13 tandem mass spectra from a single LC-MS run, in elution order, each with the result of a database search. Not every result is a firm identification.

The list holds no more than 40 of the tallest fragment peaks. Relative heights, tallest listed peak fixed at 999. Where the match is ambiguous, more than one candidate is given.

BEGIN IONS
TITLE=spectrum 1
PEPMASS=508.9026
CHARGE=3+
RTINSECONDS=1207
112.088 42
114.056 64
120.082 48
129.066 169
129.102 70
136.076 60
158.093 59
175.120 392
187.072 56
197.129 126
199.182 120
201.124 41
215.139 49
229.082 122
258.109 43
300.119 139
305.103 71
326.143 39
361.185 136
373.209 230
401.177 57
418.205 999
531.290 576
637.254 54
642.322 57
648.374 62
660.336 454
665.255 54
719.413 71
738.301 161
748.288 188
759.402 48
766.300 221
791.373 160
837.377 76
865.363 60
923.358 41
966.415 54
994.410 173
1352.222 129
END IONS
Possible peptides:
  AGQEEGATVEIGGER and a sodium ion in place of a proton (+21.982 Da), position not fixed by the fragments - 90%
Protein: Aldehyde dehydrogenase (SMACR_08869, A0A8S8ZEQ2) | Protein positions: 357-371
Fragment annotation: immonium R-NH3 (112.088); b(2) (129.066); y(1)-NH3 (158.093); y(1) (175.120); internal EG (187.072); internal TV (201.124); internal EGA (258.109); y(3) (361.185); y(4)-NH3 (401.177); y(4) (418.205); y(5) (531.290); a(7) (637.254); y(6)-H2O (642.322); y(6) (660.336); b(7) (665.255); a(8) (738.301); b(8)-H2O (748.288); y(7) (759.402); b(8) (766.300); a(9) (837.377); b(9) (865.363); a(10) (966.415); b(10) (994.410)

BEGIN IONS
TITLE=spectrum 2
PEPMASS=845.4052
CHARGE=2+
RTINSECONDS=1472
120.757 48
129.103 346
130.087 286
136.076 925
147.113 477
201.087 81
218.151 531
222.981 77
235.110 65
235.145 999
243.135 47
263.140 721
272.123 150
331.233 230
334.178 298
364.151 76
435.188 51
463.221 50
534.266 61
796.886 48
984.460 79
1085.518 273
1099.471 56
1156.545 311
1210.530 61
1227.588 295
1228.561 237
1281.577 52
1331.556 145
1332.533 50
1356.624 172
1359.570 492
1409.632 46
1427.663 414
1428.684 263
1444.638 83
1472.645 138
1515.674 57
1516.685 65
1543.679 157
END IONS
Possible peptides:
  VYAEAATNSEATELAK, carrying a sodium ion in place of a proton (+21.982 Da) at an undetermined site - 90%
Protein: Phosphoacetylglucosamine mutase (SMACR_05188, A0A8S8ZSI7) | Protein positions: 518-533
Fragment annotation: y(1)-H2O (129.103); y(1)-NH3 (130.087); immonium Y (136.076); y(1) (147.113); internal AE (201.087); y(2) (218.151); a(2) (235.145); internal EL (243.135); b(2) (263.140); internal AEA (272.123); y(3) (331.233); b(3) (334.178); internal YAE (364.151); internal YAEA (435.188); b(4) (463.221); b(5) (534.266); y(9) (984.460); y(10) (1085.518); y(11) (1156.545); y(12) (1227.588); y(13) (1356.624); b(13) (1359.570); y(14)-H2O (1409.632); y(14) (1427.663); b(14) (1472.645); b(15) (1543.679)

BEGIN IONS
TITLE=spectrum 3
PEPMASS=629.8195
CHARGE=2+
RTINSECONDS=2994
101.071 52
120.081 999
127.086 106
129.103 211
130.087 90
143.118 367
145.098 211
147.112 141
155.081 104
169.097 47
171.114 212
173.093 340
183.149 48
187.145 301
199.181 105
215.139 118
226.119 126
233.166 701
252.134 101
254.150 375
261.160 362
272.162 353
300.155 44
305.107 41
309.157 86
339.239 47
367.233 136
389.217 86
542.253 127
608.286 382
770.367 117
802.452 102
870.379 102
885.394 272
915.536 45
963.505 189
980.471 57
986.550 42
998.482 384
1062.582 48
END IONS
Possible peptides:
  FLIDLDGTTNK, carrying a sodium ion in place of a proton (+21.982 Da) at an undetermined site - 90%
Protein: Enolase (SMACR_00379, A0A8S8ZQ61) | Protein positions: 93-103
Fragment annotation: immonium F (120.081); y(1)-H2O (129.103); y(1)-NH3 (130.087); y(1) (147.112); a(2) (233.166); b(2) (261.160); y(7) (770.367); y(8) (885.394); b(9)-H2O (980.471); b(9) (998.482)

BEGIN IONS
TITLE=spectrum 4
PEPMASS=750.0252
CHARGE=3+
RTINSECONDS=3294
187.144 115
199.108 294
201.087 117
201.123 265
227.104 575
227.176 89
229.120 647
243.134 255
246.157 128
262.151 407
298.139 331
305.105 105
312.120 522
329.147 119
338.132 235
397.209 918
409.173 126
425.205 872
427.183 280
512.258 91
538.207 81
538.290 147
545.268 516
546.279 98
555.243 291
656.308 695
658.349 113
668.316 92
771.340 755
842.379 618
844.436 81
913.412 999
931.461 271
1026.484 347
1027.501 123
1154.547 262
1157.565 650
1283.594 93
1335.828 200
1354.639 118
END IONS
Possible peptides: no confident match

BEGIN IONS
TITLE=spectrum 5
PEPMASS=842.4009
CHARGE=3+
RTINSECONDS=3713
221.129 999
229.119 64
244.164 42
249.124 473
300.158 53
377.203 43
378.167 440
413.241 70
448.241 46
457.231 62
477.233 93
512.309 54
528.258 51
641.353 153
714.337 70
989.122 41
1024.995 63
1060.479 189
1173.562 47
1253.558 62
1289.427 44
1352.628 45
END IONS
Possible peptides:
  TFEVINPATEEVIC[Carbamidomethyl]SVHEATEK, carrying a sodium ion in place of a proton (+21.982 Da) at an undetermined site - 40%
  something unlisted - 60%
Fragment annotation: a(2) (221.129); internal EV (229.119); b(2) (249.124); y(3) (377.203); b(3) (378.167); y(4) (448.241); b(4) (477.233); y(6) (714.337); y(18)²⁺ (1024.995); y(9) (1060.479); y(10) (1173.562); b(11) (1253.558); b(12) (1352.628)

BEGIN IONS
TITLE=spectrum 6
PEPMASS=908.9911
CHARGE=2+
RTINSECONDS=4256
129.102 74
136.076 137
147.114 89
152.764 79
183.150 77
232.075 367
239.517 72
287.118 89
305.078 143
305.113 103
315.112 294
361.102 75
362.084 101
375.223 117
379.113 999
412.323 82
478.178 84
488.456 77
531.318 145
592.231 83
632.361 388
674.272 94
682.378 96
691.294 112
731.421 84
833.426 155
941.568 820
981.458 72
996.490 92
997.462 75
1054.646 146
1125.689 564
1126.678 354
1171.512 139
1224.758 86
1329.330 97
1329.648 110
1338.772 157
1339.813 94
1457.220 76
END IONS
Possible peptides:
  C[Carbamidomethyl]AM[Oxidation]VNVALPLVTGVDLK with an M+1 precursor - 99%
Formula: C79H138N20O24S2 | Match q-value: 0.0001 | Protein: Aminotransferase class V domain-containing protein (SMACR_07302, A0A8S8ZNT8) | Protein positions: 365-381 | Stretches of unproven order: C1-A2, P9-L10, G13-V14, D15-L16
Fragment annotation: y(1)-H2O (129.102); y(1) (147.114); b(2) (232.075); b(3)-CH4SO (315.112); b(3)-H2O (361.102); y(3) (375.223); b(3) (379.113); b(4) (478.178); y(5) (531.318); b(5) (592.231); y(6) (632.361); b(6)-NH3 (674.272); b(6) (691.294); y(7) (731.421); y(9) (941.568); y(10) (1054.646); y(11) (1125.689); y(12) (1224.758)

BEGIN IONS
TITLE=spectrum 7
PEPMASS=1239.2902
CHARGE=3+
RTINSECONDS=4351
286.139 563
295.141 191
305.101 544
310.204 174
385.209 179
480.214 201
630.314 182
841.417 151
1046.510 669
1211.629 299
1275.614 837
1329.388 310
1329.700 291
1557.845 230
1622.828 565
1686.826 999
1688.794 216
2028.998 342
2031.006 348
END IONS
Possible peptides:
  GLDVVC[Carbamidomethyl]IEATEIKEDGSIVPGASVGATPELVQM[Oxidation]ADK with an M+1 precursor - 60%
  something unlisted - 40%
Fragment annotation: b(3) (286.139); b(4) (385.209); y(4) (480.214); y(9) (1046.510); y(12) (1275.614); y(17)-CH4SO (1622.828); y(17) (1686.826); b(19) (2028.998)

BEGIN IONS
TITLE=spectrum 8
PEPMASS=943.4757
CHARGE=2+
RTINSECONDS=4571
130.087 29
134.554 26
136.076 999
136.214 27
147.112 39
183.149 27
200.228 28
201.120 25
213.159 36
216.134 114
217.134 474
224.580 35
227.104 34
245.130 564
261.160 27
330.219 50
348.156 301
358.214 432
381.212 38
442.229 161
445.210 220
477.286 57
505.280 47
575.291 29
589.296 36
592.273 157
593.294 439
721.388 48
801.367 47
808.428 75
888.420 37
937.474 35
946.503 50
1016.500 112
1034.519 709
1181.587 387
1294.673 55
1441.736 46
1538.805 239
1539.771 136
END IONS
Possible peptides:
  [Formyl]-GVYPFLFPESKPDFSK - 85%
  something unlisted - 15%
Formula: C92H128N18O25 | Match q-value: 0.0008 | Protein: Pyruvate kinase (SMACR_04927, A0A8S8ZME6) | Protein positions: 451-466 | Stretches of unproven order: G1-Y3, P12-D13, F14-S15
Fragment annotation: y(1)-NH3 (130.087); immonium Y (136.076); y(1) (147.112); y(2)-H2O (216.134); internal PF-CO (217.134); internal PE (227.104); internal PF (245.130); internal FL (261.160); b(3) (348.156); internal PFL (358.214); y(3) (381.212); internal PESK (442.229); b(4) (445.210); internal PFLF (505.280); y(5)-H2O (575.291); b(5) (592.273); y(5) (593.294); y(6) (721.388); y(7) (808.428); y(8) (937.474); y(9)-H2O (1016.500); y(9) (1034.519); y(10) (1181.587); y(11) (1294.673); y(12) (1441.736); y(13) (1538.805)

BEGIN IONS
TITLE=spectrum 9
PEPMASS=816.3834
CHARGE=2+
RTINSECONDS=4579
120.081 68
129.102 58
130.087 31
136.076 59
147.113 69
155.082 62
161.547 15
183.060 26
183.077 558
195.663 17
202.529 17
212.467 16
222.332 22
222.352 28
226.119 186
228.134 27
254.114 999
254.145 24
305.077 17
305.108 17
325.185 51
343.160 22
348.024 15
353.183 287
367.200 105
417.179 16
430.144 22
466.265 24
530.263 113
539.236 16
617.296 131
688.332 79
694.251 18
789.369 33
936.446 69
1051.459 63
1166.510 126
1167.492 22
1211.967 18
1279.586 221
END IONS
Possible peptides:
  [Formyl]-GPAVLDDFTASYGYK - 85%
  something unlisted - 15%
Formula: C75H106N16O25 | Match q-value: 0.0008 | Protein: Glucose-6-phosphate 1-dehydrogenase (SMACR_04606, A0A8S8ZYY3) | Protein positions: 471-485 | Stretches of unproven order: G1-P2, F8-T9, G13-Y14
Fragment annotation: immonium F (120.081); y(1)-H2O (129.102); y(1)-NH3 (130.087); immonium Y (136.076); y(1) (147.113); a(2) (155.082); b(2) (183.077); a(3) (226.119); b(3) (254.114); a(4) (325.185); b(4) (353.183); y(3) (367.200); b(5) (466.265); y(4) (530.263); y(5) (617.296); y(6) (688.332); y(8) (936.446); y(10) (1166.510); y(11) (1279.586)

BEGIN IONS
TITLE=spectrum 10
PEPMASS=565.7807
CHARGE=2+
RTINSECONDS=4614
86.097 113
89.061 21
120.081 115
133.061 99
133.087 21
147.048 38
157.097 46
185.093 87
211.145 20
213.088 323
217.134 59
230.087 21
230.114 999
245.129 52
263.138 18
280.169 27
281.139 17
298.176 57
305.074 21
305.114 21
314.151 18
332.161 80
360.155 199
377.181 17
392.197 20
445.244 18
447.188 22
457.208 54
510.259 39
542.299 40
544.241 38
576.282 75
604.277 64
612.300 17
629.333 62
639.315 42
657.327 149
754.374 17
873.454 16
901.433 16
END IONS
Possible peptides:
  SPLPDFPFPN - 99%
Formula: C55H75N11O15 | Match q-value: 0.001 | Protein: 2,3-bisphosphoglycerate-independent phosphoglycerate mutase (SMACR_03693, A0A8S9A4J1) | Protein positions: 279-288 | Peptide ends: one end was not made by the enzyme | Stretches of unproven order: S1-P2, P4-D5
Fragment annotation: immonium L/I (86.097); immonium F (120.081); y(1) (133.061); a(2) (157.097); b(2) (185.093); internal PL (211.145); y(2)-NH3 (213.088); internal FP-CO (217.134); y(2) (230.114); internal FP (245.129); b(3)-H2O (280.169); b(3) (298.176); y(3)-NH3 (360.155); y(3) (377.181); internal FPF (392.197); y(4)-NH3 (457.208); b(5) (510.259); y(5)-NH3 (604.277); a(6) (629.333); b(6)-H2O (639.315); b(6) (657.327); b(7) (754.374); a(8) (873.454); b(8) (901.433)

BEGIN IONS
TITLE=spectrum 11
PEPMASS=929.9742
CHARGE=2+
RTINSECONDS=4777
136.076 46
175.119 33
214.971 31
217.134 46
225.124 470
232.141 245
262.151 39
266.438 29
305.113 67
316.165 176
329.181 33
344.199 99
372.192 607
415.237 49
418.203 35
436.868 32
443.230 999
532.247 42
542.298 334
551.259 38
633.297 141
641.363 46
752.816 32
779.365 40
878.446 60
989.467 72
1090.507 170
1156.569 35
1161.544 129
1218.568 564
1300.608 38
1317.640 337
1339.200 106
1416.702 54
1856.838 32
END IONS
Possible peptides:
  [Formyl]-VPFAVVGATNEITNADGR - 90%
Formula: C80H127N23O28 | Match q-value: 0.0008 | Protein: Septin-type G domain-containing protein (SMACR_00919, A0A8S8ZRU6) | Protein positions: 281-298 | Stretches of unproven order: V1-P2, N10-I12, A15-D16
Fragment annotation: y(1) (175.119); b(2) (225.124); y(2) (232.141); internal PFA (316.165); internal ITN (329.181); a(3) (344.199); b(3) (372.192); a(4) (415.237); y(4) (418.203); b(4) (443.230); y(5) (532.247); b(5) (542.298); y(6) (633.297); b(6) (641.363); y(9) (989.467); y(10) (1090.507); y(11) (1161.544); y(12) (1218.568); y(13)-NH3 (1300.608); y(13) (1317.640); y(14) (1416.702)

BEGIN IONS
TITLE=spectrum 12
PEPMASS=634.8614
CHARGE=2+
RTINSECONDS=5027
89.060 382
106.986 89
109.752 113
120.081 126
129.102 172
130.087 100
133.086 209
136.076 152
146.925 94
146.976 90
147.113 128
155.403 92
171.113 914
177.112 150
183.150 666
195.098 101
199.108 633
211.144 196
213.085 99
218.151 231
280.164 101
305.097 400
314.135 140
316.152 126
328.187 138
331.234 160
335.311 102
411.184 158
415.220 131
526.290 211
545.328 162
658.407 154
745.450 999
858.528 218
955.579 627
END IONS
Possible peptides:
  [Formyl]-GIDPLSLDVLAK - 85%
  something unlisted - 15%
Formula: C57H97N13O19 | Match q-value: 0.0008 | Protein: T-complex protein 1 subunit zeta (SMACR_06051, A0A8S8ZLC5) | Protein positions: 297-308 | Stretches of unproven order: G1-I2, D8-V9
Fragment annotation: y(1)-H2O (129.102); y(1)-NH3 (130.087); y(1) (147.113); a(2) (171.113); internal PL-CO (183.150); b(2) (199.108); internal PL (211.144); internal DP (213.085); y(2) (218.151); b(3) (314.135); internal SLD (316.152); internal LDV (328.187); y(3) (331.234); b(4) (411.184); internal SLDV (415.220); internal PLSLD (526.290); y(5) (545.328); y(6) (658.407); y(7) (745.450); y(8) (858.528); y(9) (955.579)

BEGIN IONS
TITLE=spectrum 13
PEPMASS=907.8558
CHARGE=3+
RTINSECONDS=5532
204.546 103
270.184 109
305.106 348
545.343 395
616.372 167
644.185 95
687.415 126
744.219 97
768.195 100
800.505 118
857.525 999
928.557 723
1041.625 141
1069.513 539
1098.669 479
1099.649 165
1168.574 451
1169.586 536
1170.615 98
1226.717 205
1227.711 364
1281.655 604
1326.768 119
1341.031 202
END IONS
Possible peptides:
  PALTQDQSLDVIIVGAGIAGLAAGISLR with an M+2 precursor - 90%
Formula: C120H207N33O38 | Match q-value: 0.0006 | Protein: FAD-binding domain-containing protein (SMACR_05072, A0A8S8ZVL4) | Protein positions: 2-29 | Stretches of unproven order: P1-D10, I13-V14, G15-A16, G24-R28
Fragment annotation: y(5) (545.343); y(6) (616.372); y(7) (687.415); y(8) (800.505); y(9) (857.525); y(10) (928.557); y(11) (1041.625); b(10) (1069.513); y(12) (1098.669); b(11) (1168.574); b(11) iso1 (1169.586); y(14) (1226.717); y(14) iso1 (1227.711); b(12) (1281.655)

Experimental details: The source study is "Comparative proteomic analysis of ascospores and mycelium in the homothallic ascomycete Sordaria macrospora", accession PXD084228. Source species: Sordaria macrospora. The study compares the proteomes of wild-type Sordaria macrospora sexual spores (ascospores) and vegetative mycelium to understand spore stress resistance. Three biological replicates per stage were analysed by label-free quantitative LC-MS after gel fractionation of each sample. The digesting enzyme was trypsin. Spectra were recorded on Q Exactive HF using HCD fragmentation.